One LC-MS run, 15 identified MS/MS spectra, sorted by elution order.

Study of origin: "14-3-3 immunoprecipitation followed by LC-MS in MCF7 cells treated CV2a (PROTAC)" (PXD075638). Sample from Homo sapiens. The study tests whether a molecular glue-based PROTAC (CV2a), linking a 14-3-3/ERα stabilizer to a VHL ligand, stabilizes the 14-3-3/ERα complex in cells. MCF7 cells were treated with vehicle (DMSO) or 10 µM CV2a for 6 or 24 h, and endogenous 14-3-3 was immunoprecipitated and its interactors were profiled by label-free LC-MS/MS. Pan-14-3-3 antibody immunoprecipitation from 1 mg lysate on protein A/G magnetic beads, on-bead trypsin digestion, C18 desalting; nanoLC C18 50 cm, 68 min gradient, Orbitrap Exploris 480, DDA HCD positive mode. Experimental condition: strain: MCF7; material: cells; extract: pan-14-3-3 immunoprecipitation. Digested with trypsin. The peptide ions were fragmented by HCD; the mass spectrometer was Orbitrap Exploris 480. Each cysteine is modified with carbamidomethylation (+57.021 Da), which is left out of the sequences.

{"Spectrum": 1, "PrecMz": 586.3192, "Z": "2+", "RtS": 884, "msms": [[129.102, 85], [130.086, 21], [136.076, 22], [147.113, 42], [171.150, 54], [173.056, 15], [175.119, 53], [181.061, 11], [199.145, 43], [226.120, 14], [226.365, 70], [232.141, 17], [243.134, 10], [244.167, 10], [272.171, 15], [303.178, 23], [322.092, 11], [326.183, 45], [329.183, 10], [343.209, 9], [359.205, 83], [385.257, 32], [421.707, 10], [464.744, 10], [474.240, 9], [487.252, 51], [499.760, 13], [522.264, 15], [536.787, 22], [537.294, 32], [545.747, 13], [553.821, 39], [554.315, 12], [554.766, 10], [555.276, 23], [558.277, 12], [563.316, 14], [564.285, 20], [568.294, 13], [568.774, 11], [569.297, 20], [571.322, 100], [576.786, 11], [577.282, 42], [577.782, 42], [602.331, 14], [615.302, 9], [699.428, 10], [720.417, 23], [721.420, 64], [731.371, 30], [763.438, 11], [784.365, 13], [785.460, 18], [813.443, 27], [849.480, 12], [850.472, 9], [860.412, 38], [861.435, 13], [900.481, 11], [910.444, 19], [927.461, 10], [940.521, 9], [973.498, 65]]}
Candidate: VVLEEKDPSR, confident
Matched intensity: 30%
Bonds covered: 7 of 9
Source protein: Regulator of G-protein signaling 12 (RGS12, O14924)
Fragment ions: 171.150 (a2), 175.119 (y1), 199.145 (b2), 359.205 (y3), 421.707 (y7-H2O++), 487.252 (y8++), 536.787 (y9++), 602.331 (y5), 731.371 (y6), 813.443 (b7), 860.412 (y7), 973.498 (y8)

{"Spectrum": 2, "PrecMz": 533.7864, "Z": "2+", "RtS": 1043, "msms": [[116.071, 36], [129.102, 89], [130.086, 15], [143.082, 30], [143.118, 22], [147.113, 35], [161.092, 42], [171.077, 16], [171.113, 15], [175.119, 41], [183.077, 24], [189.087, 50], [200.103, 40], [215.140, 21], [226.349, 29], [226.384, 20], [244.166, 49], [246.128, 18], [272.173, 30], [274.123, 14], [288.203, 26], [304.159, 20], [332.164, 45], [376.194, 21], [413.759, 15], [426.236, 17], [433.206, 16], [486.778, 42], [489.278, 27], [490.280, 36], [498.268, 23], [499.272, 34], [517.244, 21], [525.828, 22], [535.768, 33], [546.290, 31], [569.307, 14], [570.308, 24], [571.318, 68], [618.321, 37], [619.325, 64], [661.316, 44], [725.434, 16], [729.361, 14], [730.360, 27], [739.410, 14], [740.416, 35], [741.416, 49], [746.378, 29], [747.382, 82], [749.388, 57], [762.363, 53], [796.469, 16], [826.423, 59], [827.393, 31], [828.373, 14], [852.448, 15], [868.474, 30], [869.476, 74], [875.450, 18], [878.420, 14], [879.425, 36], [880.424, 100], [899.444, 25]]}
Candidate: AQQGLAPEPR, probable
Matched intensity: 9%
Bonds covered: 6 of 9
Source protein: NEDD4-binding protein 3 (N4BP3, O15049)
Fragment ions: 175.119 (y1), 183.077 (b2-NH3), 200.103 (b2), 272.173 (y2), 498.268 (b5), 569.307 (b6), 739.410 (y7)
Likely co-fragmented peptide: STMQELNSR (2+, m/z 533.25): 189.087 (b2), 376.194 (y3), 489.278 (y4), 618.321 (y5), 746.378 (y6)

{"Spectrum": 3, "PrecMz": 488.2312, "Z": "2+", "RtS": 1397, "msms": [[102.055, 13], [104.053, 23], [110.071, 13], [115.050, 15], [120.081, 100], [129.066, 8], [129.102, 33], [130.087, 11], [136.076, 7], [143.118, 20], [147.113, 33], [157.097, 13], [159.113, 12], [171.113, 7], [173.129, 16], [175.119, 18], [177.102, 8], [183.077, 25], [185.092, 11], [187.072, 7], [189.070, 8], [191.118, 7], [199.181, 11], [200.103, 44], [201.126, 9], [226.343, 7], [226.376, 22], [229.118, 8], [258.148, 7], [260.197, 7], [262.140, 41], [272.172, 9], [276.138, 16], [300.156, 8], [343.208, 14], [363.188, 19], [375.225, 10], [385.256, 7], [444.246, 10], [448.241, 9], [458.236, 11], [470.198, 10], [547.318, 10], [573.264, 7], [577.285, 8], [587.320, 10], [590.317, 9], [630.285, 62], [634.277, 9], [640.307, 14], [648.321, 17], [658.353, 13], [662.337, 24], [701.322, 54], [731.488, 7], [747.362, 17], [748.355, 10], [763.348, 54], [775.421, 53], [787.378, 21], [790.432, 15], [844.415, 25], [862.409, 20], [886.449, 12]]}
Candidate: MGEASDLPR, probable
Matched intensity: 11%
Bonds covered: 7 of 8
Source protein: Ankyrin repeat domain-containing protein 11 (ANKRD11, Q6UB99)
Fragment ions: 102.055 (immonium E), 104.053 (immonium M), 175.119 (y1), 189.070 (b2), 272.172 (y2), 385.256 (y3), 587.320 (y5), 658.353 (y6), 844.415 (y8)

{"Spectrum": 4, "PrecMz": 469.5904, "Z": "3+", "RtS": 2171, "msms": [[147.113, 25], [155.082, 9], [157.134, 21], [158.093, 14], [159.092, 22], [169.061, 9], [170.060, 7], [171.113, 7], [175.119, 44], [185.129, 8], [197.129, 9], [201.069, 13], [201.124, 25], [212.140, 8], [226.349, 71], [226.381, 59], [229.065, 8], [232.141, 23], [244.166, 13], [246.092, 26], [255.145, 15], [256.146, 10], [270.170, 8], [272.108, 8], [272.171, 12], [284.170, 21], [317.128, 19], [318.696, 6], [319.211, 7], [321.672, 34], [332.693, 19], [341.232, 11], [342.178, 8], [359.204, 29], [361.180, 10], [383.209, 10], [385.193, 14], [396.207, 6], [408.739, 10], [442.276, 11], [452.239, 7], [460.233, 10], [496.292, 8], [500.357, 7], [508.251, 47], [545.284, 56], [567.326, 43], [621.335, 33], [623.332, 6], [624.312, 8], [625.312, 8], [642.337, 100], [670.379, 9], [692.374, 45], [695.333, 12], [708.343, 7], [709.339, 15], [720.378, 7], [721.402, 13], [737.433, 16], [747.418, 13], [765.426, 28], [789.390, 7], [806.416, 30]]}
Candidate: ALREPPTPWSPR, confident
Matched intensity: 42%
Bonds covered: 9 of 11
Source protein: NEDD4-binding protein 3 (N4BP3, O15049)
Fragment ions: 157.134 (a2), 158.093 (y1-NH3), 159.092 (immonium W), 175.119 (y1), 185.129 (b2), 255.145 (y2-NH3), 272.171 (y2), 321.672 (y5++), 332.693 (b6++), 341.232 (b3), 342.178 (y3-NH3), 359.204 (y3), 496.292 (internal LREP), 545.284 (y4), 567.326 (b5), 625.312 (y5-NH3), 642.337 (y5), 737.433 (a7), 747.418 (b7-H2O), 765.426 (b7)

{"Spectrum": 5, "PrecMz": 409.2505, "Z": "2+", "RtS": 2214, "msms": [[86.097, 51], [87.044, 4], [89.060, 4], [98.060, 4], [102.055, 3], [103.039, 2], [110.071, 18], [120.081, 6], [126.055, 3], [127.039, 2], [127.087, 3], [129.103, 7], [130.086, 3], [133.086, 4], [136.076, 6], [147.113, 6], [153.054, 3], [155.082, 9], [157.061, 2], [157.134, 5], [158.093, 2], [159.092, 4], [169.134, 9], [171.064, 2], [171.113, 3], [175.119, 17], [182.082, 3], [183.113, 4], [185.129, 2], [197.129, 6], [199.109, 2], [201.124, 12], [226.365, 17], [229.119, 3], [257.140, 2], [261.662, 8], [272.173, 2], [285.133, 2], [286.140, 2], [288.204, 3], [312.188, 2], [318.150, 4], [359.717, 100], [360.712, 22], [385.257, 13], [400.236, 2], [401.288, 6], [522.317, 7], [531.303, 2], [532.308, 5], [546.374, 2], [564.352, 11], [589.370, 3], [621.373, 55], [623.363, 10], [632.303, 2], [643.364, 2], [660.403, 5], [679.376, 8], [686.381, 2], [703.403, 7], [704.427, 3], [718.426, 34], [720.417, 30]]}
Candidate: VPGYLLR, confident
Matched intensity: 53%
Bonds covered: 6 of 6
Source protein: Protein FAM110A (FAM110A, Q9BQ89)
Fragment ions: 86.097 (immonium L/I), 127.087 (internal PG-CO), 136.076 (immonium Y), 155.082 (internal PG), 158.093 (y1-NH3), 169.134 (a2), 175.119 (y1), 197.129 (b2), 288.204 (y2), 359.717 (y6++), 401.288 (y3), 564.352 (y4), 621.373 (y5), 718.426 (y6)

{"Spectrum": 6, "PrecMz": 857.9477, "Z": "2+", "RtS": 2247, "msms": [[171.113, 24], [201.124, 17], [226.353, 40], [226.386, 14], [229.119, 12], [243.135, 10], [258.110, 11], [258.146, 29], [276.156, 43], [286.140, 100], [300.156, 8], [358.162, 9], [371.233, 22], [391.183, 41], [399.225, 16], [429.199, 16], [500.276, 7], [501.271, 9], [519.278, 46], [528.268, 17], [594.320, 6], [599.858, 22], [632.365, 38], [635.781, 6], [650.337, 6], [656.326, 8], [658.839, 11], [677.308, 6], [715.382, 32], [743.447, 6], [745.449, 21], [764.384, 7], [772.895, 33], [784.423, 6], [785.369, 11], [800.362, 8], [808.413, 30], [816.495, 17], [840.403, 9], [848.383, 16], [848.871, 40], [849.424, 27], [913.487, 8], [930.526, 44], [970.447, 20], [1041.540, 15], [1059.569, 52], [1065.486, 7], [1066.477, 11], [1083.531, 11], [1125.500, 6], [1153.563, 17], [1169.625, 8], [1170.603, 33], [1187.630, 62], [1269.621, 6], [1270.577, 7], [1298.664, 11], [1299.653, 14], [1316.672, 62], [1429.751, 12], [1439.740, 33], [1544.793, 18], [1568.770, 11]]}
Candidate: VADLEQENALLKDEK, confident
Matched intensity: 76%
Bonds covered: 13 of 14
Source protein: Unconventional myosin-Vb (MYO5B, Q9ULV0)
Fragment ions: 171.113 (b2), 201.124 (internal DL-CO), 229.119 (internal DL), 243.135 (internal LE), 258.110 (internal EQ), 258.146 (a3), 276.156 (y2), 286.140 (b3), 300.156 (internal ADL), 358.162 (internal DLE), 391.183 (y3), 399.225 (b4), 429.199 (internal ADLE), 500.276 (a5), 501.271 (y4-H2O), 519.278 (y4), 528.268 (b5), 594.320 (y10++), 632.365 (y5), 656.326 (b6), 658.839 (y11++), 715.382 (y12++), 745.449 (y6), 764.384 (y13-NH3++), 772.895 (y13++), 785.369 (b7), 808.413 (y14++), 930.526 (y8), 970.447 (b9), 1059.569 (y9), 1083.531 (b10), 1169.625 (y10-H2O), 1170.603 (y10-NH3), 1187.630 (y10), 1298.664 (y11-H2O), 1299.653 (y11-NH3), 1316.672 (y11), 1429.751 (y12), 1439.740 (b13), 1544.793 (y13), 1568.770 (b14)

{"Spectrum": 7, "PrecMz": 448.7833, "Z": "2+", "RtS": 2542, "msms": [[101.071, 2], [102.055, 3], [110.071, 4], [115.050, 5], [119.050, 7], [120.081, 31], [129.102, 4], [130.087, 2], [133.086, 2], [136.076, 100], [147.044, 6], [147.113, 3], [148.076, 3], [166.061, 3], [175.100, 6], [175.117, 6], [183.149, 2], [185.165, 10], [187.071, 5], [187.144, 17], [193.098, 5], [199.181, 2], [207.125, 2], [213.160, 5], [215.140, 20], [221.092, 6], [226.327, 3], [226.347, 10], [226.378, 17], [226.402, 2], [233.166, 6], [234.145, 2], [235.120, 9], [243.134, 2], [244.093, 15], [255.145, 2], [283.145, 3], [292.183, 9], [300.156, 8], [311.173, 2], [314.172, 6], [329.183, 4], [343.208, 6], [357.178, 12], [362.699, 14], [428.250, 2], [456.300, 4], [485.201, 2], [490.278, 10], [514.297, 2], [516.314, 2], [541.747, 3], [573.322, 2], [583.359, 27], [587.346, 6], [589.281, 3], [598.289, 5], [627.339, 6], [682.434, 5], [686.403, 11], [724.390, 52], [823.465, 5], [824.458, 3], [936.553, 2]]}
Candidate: TLVPTIPR, probable
Matched intensity: 16%
Bonds covered: 3 of 7
Source protein: Serine/threonine-protein kinase ULK1 (ULK1, O75385)
Fragment ions: 175.117 (y1), 187.144 (a2), 215.140 (b2), 255.145 (y2-NH3), 292.183 (y5++), 583.359 (y5), 682.434 (y6)
Likely co-fragmented peptide: YGGELVPHFPAR (3+, m/z 448.24): 221.092 (b2), 343.208 (y3), 490.278 (y4), 627.339 (y5), 724.390 (y6), 823.465 (y7)

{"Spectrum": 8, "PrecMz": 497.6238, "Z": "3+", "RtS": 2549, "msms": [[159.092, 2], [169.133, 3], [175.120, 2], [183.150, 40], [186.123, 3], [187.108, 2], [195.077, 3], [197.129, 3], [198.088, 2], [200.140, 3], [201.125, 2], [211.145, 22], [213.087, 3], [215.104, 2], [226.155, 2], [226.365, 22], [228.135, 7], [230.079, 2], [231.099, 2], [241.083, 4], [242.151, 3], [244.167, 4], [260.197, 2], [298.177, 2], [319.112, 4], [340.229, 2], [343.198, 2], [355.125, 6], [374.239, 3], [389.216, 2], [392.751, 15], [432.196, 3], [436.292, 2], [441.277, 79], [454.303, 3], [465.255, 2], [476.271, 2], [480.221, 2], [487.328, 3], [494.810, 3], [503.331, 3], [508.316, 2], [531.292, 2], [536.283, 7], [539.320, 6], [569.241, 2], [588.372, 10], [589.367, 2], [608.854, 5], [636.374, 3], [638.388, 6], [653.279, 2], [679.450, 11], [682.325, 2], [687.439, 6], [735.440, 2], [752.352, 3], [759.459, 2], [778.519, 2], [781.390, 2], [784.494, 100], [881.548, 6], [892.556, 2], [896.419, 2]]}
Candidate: EENLLNVPKPLPK, probable
Matched intensity: 10%
Bonds covered: 6 of 12
Source protein: CREB-regulated transcription coactivator 3 (CRTC3, Q6UUV7)
Fragment ions: 226.155 (y2-H2O), 231.099 (a2), 241.083 (b2-H2O), 244.167 (y2), 340.229 (y6++), 355.125 (b3-H2O), 436.292 (y4-H2O), 454.303 (y4), 494.810 (y9-NH3++), 503.331 (y9++), 679.450 (y6), 778.519 (y7), 892.556 (y8)
Likely co-fragmented peptide: LPPVTLQVK (2+, m/z 497.82): 211.145 (b2), 374.239 (y3), 487.328 (y4), 508.316 (b5), 588.372 (y5), 687.439 (y6), 784.494 (y7), 881.548 (y8)

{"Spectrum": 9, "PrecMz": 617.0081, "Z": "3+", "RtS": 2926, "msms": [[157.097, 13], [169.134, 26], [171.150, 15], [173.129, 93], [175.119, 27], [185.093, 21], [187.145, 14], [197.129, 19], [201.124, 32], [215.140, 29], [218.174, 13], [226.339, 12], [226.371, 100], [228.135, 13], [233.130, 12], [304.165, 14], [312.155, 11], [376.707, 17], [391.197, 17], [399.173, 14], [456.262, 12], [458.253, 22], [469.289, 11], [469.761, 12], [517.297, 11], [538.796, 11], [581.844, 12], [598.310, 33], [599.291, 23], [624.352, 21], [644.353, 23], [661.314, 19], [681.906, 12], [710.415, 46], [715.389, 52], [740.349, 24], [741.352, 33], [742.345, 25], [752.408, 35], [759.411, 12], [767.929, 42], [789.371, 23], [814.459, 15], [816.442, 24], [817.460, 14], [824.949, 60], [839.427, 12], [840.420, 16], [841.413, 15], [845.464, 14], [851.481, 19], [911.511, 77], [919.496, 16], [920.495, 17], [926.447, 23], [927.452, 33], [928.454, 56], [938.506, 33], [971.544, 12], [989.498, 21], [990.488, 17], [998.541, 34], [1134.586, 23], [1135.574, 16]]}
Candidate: ERPLQQVSPVASVPWR, confident
Matched intensity: 27%
Bonds covered: 9 of 15
Source protein: Uncharacterized protein KIAA1671 (KIAA1671, Q9BY89)
Fragment ions: 175.119 (y1), 304.165 (b5-NH3++), 376.707 (b6++), 456.262 (y8++), 458.253 (y3), 469.761 (b8++), 624.352 (b5), 644.353 (y5), 715.389 (y6), 752.408 (b6), 814.459 (y7), 851.481 (b7), 911.511 (y8), 920.495 (b8-H2O), 938.506 (b8), 998.541 (y9)

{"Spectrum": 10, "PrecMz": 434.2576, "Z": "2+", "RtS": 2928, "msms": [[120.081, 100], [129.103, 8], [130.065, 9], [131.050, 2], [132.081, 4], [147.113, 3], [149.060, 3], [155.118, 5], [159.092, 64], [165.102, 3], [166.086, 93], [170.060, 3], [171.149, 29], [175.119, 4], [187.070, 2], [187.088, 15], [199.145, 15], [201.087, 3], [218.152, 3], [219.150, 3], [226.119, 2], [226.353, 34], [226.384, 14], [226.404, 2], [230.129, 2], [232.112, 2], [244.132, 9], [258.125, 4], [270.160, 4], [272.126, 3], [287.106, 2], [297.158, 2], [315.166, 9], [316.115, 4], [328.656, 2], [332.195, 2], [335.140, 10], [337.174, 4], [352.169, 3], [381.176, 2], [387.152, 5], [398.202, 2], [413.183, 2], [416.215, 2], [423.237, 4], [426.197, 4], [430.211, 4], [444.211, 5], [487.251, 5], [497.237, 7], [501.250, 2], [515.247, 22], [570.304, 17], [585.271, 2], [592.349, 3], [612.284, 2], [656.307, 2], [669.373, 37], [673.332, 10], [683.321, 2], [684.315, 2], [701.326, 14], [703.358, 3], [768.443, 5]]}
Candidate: VVVFFTR, confident
Matched intensity: 33%
Bonds covered: 6 of 6
Source protein: SPRY domain-containing protein 3 (SPRYD3, Q8NCJ5)
Fragment ions: 120.081 (immonium F), 171.149 (a2), 175.119 (y1), 199.145 (b2), 423.237 (y3), 570.304 (y4), 592.349 (b5), 669.373 (y5), 768.443 (y6)

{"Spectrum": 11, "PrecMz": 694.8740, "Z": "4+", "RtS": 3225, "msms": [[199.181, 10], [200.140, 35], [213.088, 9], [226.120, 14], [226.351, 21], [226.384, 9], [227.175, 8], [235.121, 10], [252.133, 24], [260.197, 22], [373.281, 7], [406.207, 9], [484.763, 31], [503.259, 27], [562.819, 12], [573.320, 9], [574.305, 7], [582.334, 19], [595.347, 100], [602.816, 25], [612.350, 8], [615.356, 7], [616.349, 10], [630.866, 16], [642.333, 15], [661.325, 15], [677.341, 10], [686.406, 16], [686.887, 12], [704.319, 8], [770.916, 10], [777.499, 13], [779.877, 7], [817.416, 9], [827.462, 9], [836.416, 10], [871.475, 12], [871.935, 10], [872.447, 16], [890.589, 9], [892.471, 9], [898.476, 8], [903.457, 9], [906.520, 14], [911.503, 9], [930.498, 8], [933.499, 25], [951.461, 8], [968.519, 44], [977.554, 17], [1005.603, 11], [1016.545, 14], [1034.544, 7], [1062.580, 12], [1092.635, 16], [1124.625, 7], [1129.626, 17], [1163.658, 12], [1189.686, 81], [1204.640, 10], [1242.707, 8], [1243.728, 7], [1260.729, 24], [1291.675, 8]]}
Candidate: YNKPLPPTPDLPQPHLPPISAPGSSR, probable
Matched intensity: 24%
Bonds covered: 10 of 25
Source protein: Rho guanine nucleotide exchange factor 5 (ARHGEF5, Q12774)
Fragment ions: 226.120 (internal APG), 252.133 (b4++), 406.207 (b3), 484.763 (y10++), 503.259 (b4), 574.305 (y6), 616.349 (b5), 661.325 (y7), 770.916 (y15++), 827.462 (y16++), 871.475 (y9), 911.503 (b8), 933.499 (y18++), 968.519 (y10)
Likely co-fragmented peptide: KAPSDLYQIILK (2+, m/z 694.91): 200.140 (b2), 260.197 (y2), 373.281 (y3), 903.457 (b8), 1005.603 (y8), 1016.545 (b9), 1092.635 (y9), 1129.626 (b10), 1189.686 (y10), 1242.707 (b11), 1260.729 (y11)

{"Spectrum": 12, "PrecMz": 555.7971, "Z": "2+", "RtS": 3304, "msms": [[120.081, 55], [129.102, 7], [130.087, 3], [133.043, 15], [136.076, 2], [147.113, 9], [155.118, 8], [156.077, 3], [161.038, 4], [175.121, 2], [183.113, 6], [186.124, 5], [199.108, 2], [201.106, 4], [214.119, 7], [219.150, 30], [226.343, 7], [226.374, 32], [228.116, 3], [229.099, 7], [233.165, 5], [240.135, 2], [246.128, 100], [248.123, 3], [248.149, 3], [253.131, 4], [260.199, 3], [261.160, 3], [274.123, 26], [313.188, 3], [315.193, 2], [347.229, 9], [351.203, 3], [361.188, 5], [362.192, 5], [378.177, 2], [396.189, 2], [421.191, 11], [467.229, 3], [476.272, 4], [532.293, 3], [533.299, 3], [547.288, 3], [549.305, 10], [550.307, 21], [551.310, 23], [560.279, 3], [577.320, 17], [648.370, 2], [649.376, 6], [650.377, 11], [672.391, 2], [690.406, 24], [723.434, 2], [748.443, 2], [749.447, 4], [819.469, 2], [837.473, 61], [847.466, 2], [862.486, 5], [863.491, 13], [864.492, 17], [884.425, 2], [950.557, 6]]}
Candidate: CLFLTESLK, confident
Matched intensity: 56%
Bonds covered: 8 of 8
Source protein: Zinc finger protein RFP (TRIM27, P14373)
Fragment ions: 120.081 (immonium F), 129.102 (y1-H2O), 130.087 (y1-NH3), 133.043 (a1), 147.113 (y1), 233.165 (internal LF-CO), 246.128 (a2), 260.199 (y2), 261.160 (internal LF), 274.123 (b2), 347.229 (y3), 421.191 (b3), 476.272 (y4), 547.288 (parent-NH3++), 577.320 (y5), 672.391 (y6-H2O), 690.406 (y6), 819.469 (y7-H2O), 837.473 (y7), 950.557 (y8)
Likely co-fragmented peptide: FVNVVPTFGK (2+, m/z 554.31): 351.203 (y3), 361.188 (b3), 549.305 (y5), 648.370 (y6)

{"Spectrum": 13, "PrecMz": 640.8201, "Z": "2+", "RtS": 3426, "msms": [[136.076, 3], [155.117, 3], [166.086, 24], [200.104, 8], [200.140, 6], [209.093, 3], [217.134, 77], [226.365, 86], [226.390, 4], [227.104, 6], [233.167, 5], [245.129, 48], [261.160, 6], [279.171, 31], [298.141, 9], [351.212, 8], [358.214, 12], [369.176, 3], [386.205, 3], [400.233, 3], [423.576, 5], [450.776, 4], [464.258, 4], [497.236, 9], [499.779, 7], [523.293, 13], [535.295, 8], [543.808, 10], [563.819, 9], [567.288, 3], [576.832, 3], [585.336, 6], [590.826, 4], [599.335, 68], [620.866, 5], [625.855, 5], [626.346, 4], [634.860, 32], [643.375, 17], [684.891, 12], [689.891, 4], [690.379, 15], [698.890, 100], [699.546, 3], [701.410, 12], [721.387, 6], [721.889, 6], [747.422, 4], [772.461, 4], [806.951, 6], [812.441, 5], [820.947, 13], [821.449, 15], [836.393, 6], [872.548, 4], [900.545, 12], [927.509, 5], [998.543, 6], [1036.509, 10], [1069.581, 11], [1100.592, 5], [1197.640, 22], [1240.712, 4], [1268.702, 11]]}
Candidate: FPSLSESLMNR, probable
Matched intensity: 17%
Bonds covered: 3 of 10
Source protein: Rho guanine nucleotide exchange factor 11 (ARHGEF11, O15085)
Fragment ions: 217.134 (a2), 245.129 (b2), 567.288 (y10++), 836.393 (y7), 1036.509 (y9)

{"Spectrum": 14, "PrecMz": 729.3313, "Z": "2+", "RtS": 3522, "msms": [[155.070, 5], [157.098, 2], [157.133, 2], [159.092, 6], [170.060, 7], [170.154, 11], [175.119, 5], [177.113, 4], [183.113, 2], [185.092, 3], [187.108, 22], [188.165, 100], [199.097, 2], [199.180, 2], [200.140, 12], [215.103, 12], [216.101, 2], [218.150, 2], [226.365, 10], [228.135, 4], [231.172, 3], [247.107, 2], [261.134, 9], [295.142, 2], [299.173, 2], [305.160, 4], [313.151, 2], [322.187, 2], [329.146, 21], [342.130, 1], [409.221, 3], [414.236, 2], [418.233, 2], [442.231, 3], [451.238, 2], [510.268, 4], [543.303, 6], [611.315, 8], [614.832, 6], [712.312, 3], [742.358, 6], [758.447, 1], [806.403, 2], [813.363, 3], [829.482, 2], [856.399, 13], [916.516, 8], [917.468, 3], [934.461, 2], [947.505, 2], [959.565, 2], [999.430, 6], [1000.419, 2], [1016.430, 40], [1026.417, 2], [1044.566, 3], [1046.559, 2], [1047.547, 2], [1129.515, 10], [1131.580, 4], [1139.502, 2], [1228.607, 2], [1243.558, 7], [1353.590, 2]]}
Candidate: DVNICNMTTSFR, confident
Matched intensity: 38%
Bonds covered: 10 of 11
Source protein: MICAL-like protein 2 (MICALL2, Q8IY33)
Fragment ions: 175.119 (y1), 187.108 (a2), 215.103 (b2), 305.160 (y2-NH3), 322.187 (y2), 329.146 (b3), 409.221 (y3), 414.236 (a4), 442.231 (b4), 510.268 (y4), 611.315 (y5), 742.358 (y6), 856.399 (y7), 1016.430 (y8), 1129.515 (y9), 1243.558 (y10)

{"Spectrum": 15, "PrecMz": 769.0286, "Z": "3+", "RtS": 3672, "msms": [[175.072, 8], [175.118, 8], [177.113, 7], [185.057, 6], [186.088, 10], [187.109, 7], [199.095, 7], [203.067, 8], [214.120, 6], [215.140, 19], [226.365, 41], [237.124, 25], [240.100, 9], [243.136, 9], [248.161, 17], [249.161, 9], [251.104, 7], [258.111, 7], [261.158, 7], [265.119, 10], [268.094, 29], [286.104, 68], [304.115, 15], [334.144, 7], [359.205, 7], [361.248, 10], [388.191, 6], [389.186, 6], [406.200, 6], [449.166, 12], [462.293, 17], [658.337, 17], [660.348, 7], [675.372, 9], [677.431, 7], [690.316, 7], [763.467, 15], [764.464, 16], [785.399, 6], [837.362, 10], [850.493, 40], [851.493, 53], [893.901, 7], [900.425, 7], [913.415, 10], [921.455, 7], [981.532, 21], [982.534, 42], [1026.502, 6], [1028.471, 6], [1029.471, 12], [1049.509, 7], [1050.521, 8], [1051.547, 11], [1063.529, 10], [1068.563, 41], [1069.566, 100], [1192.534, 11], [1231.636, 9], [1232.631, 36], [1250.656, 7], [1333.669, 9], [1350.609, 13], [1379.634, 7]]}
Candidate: ELYLLMEEEEINAQHSDNK, probable
Matched intensity: 8%
Bonds covered: 7 of 18
Source protein: Microtubule cross-linking factor 2 (MTCL2, O94964)
Fragment ions: 215.140 (a2), 243.136 (b2), 261.158 (y2), 388.191 (b3-H2O), 406.200 (b3), 837.362 (y14++), 893.901 (y15++), 913.415 (y8), 1026.502 (y9)
Likely co-fragmented peptide: DSTYSMSSTLTLTK (2+, m/z 767.87): 203.067 (b2), 248.161 (y2), 304.115 (b3), 361.248 (y3), 462.293 (y4), 850.493 (y8), 981.532 (y9), 1068.563 (y10), 1231.636 (y11)